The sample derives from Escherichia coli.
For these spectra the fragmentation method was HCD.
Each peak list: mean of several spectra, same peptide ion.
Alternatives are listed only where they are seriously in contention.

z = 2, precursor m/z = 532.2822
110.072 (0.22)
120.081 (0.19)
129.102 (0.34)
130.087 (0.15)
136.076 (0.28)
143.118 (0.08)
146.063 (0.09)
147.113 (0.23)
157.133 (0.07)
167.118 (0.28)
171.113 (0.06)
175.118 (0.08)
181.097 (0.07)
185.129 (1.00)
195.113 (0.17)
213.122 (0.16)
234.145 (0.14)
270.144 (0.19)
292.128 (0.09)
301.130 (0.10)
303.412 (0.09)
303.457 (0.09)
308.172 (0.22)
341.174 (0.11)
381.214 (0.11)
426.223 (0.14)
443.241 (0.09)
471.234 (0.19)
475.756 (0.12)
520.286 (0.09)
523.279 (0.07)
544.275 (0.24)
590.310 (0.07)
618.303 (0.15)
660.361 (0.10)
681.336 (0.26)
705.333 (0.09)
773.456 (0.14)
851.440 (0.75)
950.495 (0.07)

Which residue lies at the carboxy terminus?
K, that is, lysine.

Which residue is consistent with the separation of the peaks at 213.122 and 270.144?
The match is glycine (G): gap 57.022, residue mass 57.021.

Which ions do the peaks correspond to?
147.11 (y_1 +K); 234.15 (y_2 +S); 381.21 (y_3 +F); 544.28 (y_4 +Y); 681.34 (y_5 +H); 341.17 (y_5²⁺); 851.44 (y_7 +GL); 426.22 (y_7²⁺); 950.50 (y_8 +V); 475.76 (y_8²⁺); 213.12 (b_2 +(+42.01)-AV); 270.14 (b_3 +G); 520.29 (b_5 +LH); 129.10 (y_1-H2O); 130.09 (y_1-NH3); 195.11 (b_2-H2O); 185.13 (a_2); 523.28 (prec-H2O²⁺); 143.12 (internal GL-CO); 171.11 (internal GL); 301.13 (internal HY); 308.17 (internal GLH); 471.23 (internal GLHY); 110.07 (imm H); 120.08 (imm F); 136.08 (imm Y)

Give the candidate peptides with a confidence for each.
#1 (+42.01)-AVGLHYFSK	near certain, 99%